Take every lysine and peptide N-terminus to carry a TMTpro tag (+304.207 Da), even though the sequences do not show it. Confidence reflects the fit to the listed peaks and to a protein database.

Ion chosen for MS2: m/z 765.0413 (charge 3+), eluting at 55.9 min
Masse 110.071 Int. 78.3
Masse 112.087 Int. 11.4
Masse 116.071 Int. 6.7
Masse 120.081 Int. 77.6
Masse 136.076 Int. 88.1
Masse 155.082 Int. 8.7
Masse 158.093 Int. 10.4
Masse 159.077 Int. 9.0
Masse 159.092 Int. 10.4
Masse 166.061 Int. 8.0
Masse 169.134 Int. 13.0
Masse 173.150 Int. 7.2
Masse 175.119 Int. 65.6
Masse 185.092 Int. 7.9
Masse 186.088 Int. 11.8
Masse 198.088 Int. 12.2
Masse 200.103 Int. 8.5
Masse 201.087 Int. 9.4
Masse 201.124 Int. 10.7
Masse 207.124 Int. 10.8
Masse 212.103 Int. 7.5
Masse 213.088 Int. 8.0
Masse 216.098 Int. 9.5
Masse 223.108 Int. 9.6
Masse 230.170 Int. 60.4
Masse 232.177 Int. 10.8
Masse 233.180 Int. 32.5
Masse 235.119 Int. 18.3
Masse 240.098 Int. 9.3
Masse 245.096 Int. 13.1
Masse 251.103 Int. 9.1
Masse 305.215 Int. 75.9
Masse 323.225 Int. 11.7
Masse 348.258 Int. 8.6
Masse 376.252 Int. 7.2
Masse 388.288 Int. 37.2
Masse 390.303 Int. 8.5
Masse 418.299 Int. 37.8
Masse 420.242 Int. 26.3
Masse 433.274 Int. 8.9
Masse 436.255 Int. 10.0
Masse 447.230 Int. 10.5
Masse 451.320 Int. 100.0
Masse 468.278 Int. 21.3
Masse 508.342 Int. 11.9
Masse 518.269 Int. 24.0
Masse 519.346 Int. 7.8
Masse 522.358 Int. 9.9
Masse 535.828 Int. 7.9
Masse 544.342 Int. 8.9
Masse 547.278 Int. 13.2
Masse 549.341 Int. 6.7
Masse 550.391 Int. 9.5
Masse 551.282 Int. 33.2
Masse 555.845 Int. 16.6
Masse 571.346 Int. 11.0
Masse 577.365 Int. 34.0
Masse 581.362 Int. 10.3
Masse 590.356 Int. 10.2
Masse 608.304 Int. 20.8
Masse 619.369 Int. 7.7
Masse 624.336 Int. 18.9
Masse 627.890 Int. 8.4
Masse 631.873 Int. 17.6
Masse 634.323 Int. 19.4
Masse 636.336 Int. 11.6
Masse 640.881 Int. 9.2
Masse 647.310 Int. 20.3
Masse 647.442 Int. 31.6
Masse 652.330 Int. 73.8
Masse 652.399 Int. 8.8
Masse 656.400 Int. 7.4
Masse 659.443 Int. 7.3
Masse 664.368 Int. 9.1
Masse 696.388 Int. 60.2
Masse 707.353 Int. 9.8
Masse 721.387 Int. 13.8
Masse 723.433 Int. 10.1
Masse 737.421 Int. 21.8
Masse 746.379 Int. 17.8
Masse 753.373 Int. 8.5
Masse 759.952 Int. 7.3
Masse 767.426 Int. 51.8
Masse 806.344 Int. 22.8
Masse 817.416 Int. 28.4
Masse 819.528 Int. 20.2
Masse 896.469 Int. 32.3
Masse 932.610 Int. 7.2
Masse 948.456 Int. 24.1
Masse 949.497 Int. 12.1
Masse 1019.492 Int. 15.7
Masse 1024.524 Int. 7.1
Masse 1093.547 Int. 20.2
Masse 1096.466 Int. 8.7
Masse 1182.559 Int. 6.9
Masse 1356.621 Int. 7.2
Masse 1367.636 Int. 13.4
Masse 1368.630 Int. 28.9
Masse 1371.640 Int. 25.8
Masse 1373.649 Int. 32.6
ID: YLDAEQSYAMAVEAGQSR (prob. 99%)
Modified residues: only the fixed ones
Precursor mass error: +0.2 ppm
Intensity explained: 30%
Bonds covered: 15 of 17
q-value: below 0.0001
Protein's organism: Homo sapiens
Precursor neutral mass: 2292.102 Da
Stretches of unproven order: G15-S17
Fragment assignments: immonium R-NH3 at 112.087 | immonium Y at 136.076 | y1-NH3 at 158.093 | y1 at 175.119 | cleaved tag at 305.215 | y4 at 447.230 | b1 at 468.278 | y5 at 518.269 | b2 at 581.362 | y6 at 647.310 | b3 at 696.388 | y7 at 746.379 | b4 at 767.426 | y8 at 817.416 | b5 at 896.469 | y9 at 948.456 | y10 at 1019.492 | b6 at 1024.524 | b7-H2O at 1093.547 | y11 at 1182.559

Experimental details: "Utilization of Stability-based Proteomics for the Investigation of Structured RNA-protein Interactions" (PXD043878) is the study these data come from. The sample was sourced from Homo sapiens. Conditions of this sample: strain: LNCaP; material: nuclear lysate. Protein cleavage by trypsin. Note that the data were acquired on Orbitrap Exploris 480 with HCD fragmentation.